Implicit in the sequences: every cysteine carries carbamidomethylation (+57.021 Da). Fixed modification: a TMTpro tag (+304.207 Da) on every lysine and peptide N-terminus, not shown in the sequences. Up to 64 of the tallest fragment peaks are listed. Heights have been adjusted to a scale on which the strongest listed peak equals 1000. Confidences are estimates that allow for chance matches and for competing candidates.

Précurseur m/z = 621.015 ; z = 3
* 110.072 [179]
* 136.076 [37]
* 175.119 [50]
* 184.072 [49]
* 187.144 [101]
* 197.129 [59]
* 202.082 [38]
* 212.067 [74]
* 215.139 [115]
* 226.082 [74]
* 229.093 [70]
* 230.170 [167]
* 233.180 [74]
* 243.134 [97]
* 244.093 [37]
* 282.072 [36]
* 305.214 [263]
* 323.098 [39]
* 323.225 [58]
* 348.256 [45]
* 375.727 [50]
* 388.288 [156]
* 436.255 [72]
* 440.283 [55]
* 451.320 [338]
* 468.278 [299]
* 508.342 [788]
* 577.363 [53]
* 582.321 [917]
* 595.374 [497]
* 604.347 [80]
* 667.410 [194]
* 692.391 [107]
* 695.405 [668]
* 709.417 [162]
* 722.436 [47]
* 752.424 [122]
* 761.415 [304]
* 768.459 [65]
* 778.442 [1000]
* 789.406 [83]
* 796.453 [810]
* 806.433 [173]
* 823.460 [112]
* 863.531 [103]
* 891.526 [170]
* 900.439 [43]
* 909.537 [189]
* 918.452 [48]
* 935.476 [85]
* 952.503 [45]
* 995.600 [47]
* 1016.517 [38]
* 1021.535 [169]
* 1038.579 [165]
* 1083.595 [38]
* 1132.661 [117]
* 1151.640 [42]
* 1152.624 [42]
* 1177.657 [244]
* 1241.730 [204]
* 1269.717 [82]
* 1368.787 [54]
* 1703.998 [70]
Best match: YNLTLENNSGK
Chance of being right: 0.99
Elemental formula: C69[13C]14H135N17[15N]4O26; Explained intensity: 73%; Protein match: Titin (TTN, A0A9F5I8Y1); Residues: 24469-24479; Taxon: Python bivittatus; Precursor neutral mass: 1860.023 Da
Marked peaks:
mz,ion
451.32,y1 +K
508.34,y2 +G
595.37,y3 +S
709.42,y4 +N
823.46,y5 +N
952.50,y6 +E
468.28,b1 +Y
582.32,b2 +N
695.41,b3 +L
796.45,b4 +T
909.54,b5 +L
1038.58,b6 +E
1152.62,b7 +N
577.36,y3-H2O
692.39,y4-NH3
806.43,y5-NH3
935.48,y6-NH3
778.44,b4-H2O
891.53,b5-H2O
440.28,a1
667.41,a3
768.46,a4
184.07,int(NS-H2O)
187.14,int(LT-CO)
197.13,int(LT-H2O)
202.08,int(NS)
215.14,int(LT)
226.08,int(EN-H2O)
229.09,int(NN)
243.13,int(LE)
244.09,int(EN)
136.08,Imm-Y
305.21,tag ion

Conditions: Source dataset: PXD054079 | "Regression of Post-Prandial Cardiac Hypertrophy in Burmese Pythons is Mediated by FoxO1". The sample comes from Python bivittatus. Recorded for this sample: material: heart ventricle tissue; mixed: pooled feeding timepoints (TMT multiplex). Digestion protease: trypsin. Note that the instrument was Q Exactive HF-X. Note that fragments of known charge are reported as if singly charged.